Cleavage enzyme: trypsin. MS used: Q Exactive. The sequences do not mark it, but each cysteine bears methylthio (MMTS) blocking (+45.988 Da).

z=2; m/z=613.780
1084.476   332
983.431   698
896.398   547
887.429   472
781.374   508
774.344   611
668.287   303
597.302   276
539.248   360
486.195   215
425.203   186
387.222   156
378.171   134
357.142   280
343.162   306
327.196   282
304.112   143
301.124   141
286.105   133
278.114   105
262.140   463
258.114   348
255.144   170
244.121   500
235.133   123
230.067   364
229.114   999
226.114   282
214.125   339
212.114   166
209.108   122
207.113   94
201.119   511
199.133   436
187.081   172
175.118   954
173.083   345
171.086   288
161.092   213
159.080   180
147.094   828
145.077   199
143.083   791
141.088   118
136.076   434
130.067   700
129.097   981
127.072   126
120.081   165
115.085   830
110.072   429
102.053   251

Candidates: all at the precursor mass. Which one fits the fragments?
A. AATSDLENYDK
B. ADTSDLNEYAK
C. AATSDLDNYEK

Candidate A, AATSDLENYDK. Count the b and y ions that match: 9 for A, 0 for B and 6 for C.

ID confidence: confident
Marked peaks: 262.140 is y2 | 425.203 is y3 | 539.248 is y4 | 668.287 is y5 | 781.374 is y6 | 896.398 is y7 | 983.431 is y8 | 1084.476 is y9 | 143.083 is b2 | 226.114 is b3-H2O | 115.085 is a2 | 286.105 is TSD-H2O internal | 304.112 is TSD internal | 136.076 is Y immonium